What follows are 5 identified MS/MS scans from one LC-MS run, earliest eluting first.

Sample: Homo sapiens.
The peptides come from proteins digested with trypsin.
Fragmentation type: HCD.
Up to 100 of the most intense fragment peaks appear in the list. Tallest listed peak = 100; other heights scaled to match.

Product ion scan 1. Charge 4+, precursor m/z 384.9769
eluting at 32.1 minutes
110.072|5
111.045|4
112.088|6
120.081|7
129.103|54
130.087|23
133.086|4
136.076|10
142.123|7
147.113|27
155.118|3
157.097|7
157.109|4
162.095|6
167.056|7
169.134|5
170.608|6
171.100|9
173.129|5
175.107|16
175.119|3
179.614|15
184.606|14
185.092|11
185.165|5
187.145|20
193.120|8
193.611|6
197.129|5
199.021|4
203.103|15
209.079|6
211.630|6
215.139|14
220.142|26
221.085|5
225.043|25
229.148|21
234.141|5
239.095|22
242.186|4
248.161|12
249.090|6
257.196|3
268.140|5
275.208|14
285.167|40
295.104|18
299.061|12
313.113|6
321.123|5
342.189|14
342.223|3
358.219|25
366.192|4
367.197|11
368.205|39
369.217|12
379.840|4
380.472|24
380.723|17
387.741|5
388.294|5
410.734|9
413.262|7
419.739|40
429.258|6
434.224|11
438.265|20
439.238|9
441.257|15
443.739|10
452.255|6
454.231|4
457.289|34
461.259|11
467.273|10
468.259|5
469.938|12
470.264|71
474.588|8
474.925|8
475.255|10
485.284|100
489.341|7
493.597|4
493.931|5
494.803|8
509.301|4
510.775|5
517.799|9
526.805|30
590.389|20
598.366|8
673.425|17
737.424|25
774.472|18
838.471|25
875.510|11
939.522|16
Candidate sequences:
1. RQTVITTM[Oxidation]TTLKK	99%
Theoretical neutral mass: 1535.8705 Da; Organism: Homo sapiens
Peaks accounted for: y1 at 147.113, y2 at 275.208, y3 at 388.294, y4 at 489.341, y5 at 590.389, y6 at 737.424, y6++ at 369.217, y7 at 838.471, y7++ at 419.739, y8 at 939.522, y8++ at 470.264, y9++ at 526.805, b2 at 285.167, b3++ at 193.611, b4 at 485.284, b5 at 598.366, y1-H2O at 129.103, y1-NH3 at 130.087, y2-H2O at 257.196, y6-CH4SO at 673.425, y7-CH4SO at 774.472, y7-CH4SO++ at 387.741, y7-H2O++ at 410.734, y8-CH4SO++ at 438.265, y8-H2O++ at 461.259, y9-CH4SO++ at 494.803, y9-H2O++ at 517.799, b2-NH3 at 268.140, b3-H2O at 368.205, b3-H2O++ at 184.606, b4-H2O at 467.273, b4-NH3 at 468.259, b4-H2O++ at 234.141, a3 at 358.219, a4 at 457.289, p-H2O++++ at 380.472, p-NH3++++ at 380.723, int. TT-CO at 175.107, int. TT-H2O at 185.092, int. IT-CO at 187.145, int. IT-H2O at 197.129, int. TT at 203.103, int. IT at 215.139, int. LK at 242.186, int. TM[Oxidation] at 249.090, imm R-NH3 at 112.088

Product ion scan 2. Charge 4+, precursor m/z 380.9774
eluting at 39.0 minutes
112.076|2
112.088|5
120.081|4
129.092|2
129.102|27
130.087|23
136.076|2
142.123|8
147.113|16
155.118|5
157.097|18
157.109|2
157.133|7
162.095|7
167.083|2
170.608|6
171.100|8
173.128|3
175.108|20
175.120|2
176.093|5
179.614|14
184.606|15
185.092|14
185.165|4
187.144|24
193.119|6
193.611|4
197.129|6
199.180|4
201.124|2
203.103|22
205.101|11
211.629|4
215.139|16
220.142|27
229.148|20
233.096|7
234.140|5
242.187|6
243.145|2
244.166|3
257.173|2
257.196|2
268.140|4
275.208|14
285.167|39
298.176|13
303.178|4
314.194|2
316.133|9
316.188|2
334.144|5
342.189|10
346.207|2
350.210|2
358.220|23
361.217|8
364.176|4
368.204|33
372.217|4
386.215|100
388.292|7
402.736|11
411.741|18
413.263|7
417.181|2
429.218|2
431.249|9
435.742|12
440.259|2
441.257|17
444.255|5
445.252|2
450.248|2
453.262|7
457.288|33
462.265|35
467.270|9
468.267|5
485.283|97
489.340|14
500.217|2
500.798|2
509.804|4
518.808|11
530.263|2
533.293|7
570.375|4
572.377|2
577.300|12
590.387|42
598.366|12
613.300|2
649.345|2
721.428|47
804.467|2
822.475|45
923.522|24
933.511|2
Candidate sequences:
1. RQTVITTMTTLKK	99%
Theoretical neutral mass: 1519.8756 Da; Organism: Homo sapiens
Peaks accounted for: y1 at 147.113, y2 at 275.208, y3 at 388.292, y4 at 489.340, y5 at 590.387, y6 at 721.428, y6++ at 361.217, y7 at 822.475, y7++ at 411.741, y8 at 923.522, y8++ at 462.265, y9++ at 518.808, y9+++ at 346.207, b2 at 285.167, b3 at 386.215, b3++ at 193.611, b4 at 485.283, b4++ at 243.145, b5 at 598.366, b6++ at 350.210, y1-H2O at 129.102, y1-NH3 at 130.087, y2-H2O at 257.196, y5-H2O at 572.377, y7-H2O at 804.467, y7-H2O++ at 402.736, y8-H2O++ at 453.262, y9-H2O++ at 509.804, b2-NH3 at 268.140, b3-H2O at 368.204, b3-H2O++ at 184.606, b4-H2O at 467.270, b4-H2O++ at 234.140, a2 at 257.173, a3 at 358.220, a4 at 457.288, a5 at 570.375, int. TV-CO at 173.128, int. TT-CO at 175.108, int. TT-H2O at 185.092, int. IT-CO at 187.144, int. IT-H2O at 197.129, int. TV at 201.124, int. TT at 203.103, int. TM-CO at 205.101, int. IT at 215.139, int. TM at 233.096, int. LK at 242.187, int. ITT-H2O at 298.176, int. TTM-H2O at 316.133, int. ITT at 316.188, int. TTM at 334.144, imm R-NH3 at 112.088

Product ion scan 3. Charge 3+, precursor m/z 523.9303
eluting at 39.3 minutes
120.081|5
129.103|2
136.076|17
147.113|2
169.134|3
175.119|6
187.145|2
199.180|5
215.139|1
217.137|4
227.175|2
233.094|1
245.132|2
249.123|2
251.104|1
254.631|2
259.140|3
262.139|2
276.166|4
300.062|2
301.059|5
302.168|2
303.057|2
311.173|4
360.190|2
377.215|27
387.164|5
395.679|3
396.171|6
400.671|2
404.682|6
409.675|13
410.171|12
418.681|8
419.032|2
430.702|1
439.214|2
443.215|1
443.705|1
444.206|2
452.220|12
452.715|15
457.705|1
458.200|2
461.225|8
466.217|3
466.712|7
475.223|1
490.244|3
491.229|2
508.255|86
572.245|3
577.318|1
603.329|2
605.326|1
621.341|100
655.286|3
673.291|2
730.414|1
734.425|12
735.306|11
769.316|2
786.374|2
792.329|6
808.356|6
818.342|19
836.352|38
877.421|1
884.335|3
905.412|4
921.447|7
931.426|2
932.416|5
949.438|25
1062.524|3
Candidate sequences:
1. YGREDNTLIMTTR	99%
Theoretical neutral mass: 1568.7617 Da; Organism: Homo sapiens
Peaks accounted for: y1 at 175.119, y2 at 276.166, y3 at 377.215, y4 at 508.255, y4++ at 254.631, y5 at 621.341, y5++ at 311.173, y6 at 734.425, b6 at 735.306, b7 at 836.352, b7++ at 418.681, b8 at 949.438, b8++ at 475.223, b9 at 1062.524, y2-NH3 at 259.140, y3-NH3 at 360.190, y4-H2O at 490.244, y4-NH3 at 491.229, y5-H2O at 603.329, y5-H2O++ at 302.168, b7-H2O at 818.342, b7-H2O++ at 409.675, b7-NH3++ at 410.171, b8-H2O at 931.426, b8-NH3 at 932.416, b8-H2O++ at 466.217, b8-NH3++ at 466.712, a7 at 808.356, a8 at 921.447, int. TL-CO at 187.145, int. LI-CO at 199.180, int. TL at 215.139, int. IM-CO at 217.137, int. LI at 227.175, int. MT at 233.094, int. IM at 245.132, int. DNTL at 444.206, int. GRED at 458.200, imm Y at 136.076

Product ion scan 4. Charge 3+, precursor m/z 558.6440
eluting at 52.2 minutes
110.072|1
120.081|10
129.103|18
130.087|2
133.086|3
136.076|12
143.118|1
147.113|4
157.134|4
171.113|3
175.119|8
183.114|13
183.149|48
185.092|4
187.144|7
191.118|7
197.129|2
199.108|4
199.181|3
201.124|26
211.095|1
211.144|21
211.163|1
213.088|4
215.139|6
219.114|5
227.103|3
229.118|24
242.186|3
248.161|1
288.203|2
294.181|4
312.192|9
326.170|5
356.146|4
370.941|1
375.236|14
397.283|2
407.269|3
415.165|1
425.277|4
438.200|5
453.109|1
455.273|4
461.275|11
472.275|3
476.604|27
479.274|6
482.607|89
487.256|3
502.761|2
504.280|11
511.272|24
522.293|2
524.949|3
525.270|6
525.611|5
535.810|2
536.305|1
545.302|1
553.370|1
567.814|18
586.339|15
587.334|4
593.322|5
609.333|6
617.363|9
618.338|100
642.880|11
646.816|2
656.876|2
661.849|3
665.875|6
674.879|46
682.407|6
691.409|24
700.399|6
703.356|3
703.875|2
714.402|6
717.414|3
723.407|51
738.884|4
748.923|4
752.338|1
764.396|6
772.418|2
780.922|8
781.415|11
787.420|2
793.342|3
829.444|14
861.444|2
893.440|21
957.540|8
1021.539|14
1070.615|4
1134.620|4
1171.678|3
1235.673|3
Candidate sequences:
1. IDPLTLKEM[Oxidation]LESIR	99%
Theoretical neutral mass: 1672.9070 Da; Organism: Homo sapiens
Peaks accounted for: y1 at 175.119, y2 at 288.203, y3 at 375.236, y4 at 504.280, y5 at 617.363, y6 at 764.396, y7 at 893.440, y8 at 1021.539, y8++ at 511.272, y9 at 1134.620, y9++ at 567.814, y10 at 1235.673, y10++ at 618.338, y11++ at 674.879, y12++ at 723.407, y12+++ at 482.607, y13++ at 780.922, b2 at 229.118, b3 at 326.170, y4-NH3 at 487.256, y6-CH4SO at 700.399, y7-CH4SO at 829.444, y8-CH4SO at 957.540, y8-CH4SO++ at 479.274, y8-NH3++ at 502.761, y10-CH4SO at 1171.678, y10-CH4SO++ at 586.339, y10-H2O++ at 609.333, y11-CH4SO++ at 642.880, y11-H2O++ at 665.875, y12-CH4SO++ at 691.409, y12-H2O++ at 714.402, y13-CH4SO++ at 748.923, b5-H2O at 522.293, a2 at 201.124, int. PL-CO at 183.149, int. DP-CO at 185.092, int. LT-CO at 187.144, int. LT-H2O at 197.129, int. PL at 211.144, int. DP at 213.088, int. LT at 215.139, int. LK at 242.186, int. PLT-H2O at 294.181, int. PLT at 312.192, int. PLTL at 425.277, int. TLKE at 472.275, int. PLTLK at 553.370

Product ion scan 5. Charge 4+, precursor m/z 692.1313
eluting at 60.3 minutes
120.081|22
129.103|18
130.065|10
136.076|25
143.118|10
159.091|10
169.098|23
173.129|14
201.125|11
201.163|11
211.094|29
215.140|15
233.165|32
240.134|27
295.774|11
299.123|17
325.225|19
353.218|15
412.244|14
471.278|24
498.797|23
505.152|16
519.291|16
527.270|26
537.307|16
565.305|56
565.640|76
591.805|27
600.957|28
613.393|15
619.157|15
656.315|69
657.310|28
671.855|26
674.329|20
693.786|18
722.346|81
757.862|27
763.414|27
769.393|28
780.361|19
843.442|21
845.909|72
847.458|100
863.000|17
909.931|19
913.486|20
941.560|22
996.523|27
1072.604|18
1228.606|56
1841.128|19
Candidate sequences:
1. GKKLWTVQMPAAILTMNLLEQHSR	90%
Theoretical neutral mass: 2764.4880 Da; Organism: Homo sapiens
Peaks accounted for: y4 at 527.270, y5 at 656.315, y6 at 769.393, y8 at 996.523, y10 at 1228.606, y13++ at 763.414, y15++ at 847.458, y15+++ at 565.305, b5 at 613.393, b8 at 941.560, b8++ at 471.278, b9 at 1072.604, b2-NH3 at 169.098, int. PAA at 240.134, int. PAAI at 353.218, imm W at 159.091, y15+++ isotope at 565.640